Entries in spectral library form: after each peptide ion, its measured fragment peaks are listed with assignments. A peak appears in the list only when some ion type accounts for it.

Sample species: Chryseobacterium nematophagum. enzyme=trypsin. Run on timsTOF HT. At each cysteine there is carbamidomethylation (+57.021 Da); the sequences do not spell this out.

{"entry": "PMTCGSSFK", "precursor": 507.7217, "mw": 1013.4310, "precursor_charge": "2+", "msms": [[330.153, 49, "b3"], [343.146, 24, "y6(2+)"], [381.214, 39, "y3"], [450.190, 35, "y8-H2O(2+)"], [468.242, 40, "y4"], [472.172, 25, "b4-H2O"], [490.173, 27, "b4"], [525.267, 153, "y5"], [634.226, 24, "b6"], [667.277, 52, "y6-H2O"], [685.298, 308, "y6"], [703.253, 100, "b7-H2O"], [721.259, 59, "b7"], [768.332, 48, "y7-H2O"], [769.313, 21, "y7-NH3"], [786.343, 1000, "y7"], [850.315, 37, "b8-H2O"], [899.364, 67, "y8-H2O"], [917.383, 627, "y8"], [1014.439, 613, "parent"]]}
Est. probability: 99%

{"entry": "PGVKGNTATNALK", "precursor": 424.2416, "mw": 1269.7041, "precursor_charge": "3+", "msms": [[354.192, 196, "b8-H2O(2+)"], [363.205, 164, "b8(2+)"], [439.271, 150, "b5"], [445.276, 148, "y4"], [461.745, 187, "b10-H2O(2+)"], [497.263, 152, "b11-H2O(2+)"], [500.783, 113, "y10-NH3(2+)"], [509.290, 389, "y10(2+)"], [546.325, 1000, "y5"], [553.310, 275, "b6"], [617.357, 262, "y6"], [626.361, 93, "a7"], [654.356, 177, "b7"], [697.404, 264, "a8"], [718.404, 304, "y7"], [725.397, 202, "b8"], [808.426, 201, "b9-H2O"], [826.443, 201, "b9"], [832.457, 142, "y8"], [871.458, 149, "y9-H2O"], [889.476, 241, "y9"], [940.483, 150, "b10"]]}
Est. probability: 99%

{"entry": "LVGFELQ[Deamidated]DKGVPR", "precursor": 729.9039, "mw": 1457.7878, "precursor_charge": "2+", "msms": [[255.144, 180, "y2-NH3"], [334.141, 681, "int. GFE"], [433.209, 264, "int. VGFE"], [521.776, 173, "y9(2+)"], [556.362, 242, "y5"], [595.315, 267, "y10(2+)"], [623.835, 928, "y11(2+)"], [664.356, 200, "y12-H2O(2+)"], [671.390, 659, "y6"], [721.395, 467, "parent-NH3(2+)"], [800.424, 1000, "y7"], [913.516, 346, "y8"], [1042.557, 617, "y9"], [1229.610, 185, "y11-NH3"], [1246.643, 803, "y11"], [1345.714, 800, "y12"]]}
Est. probability: 99%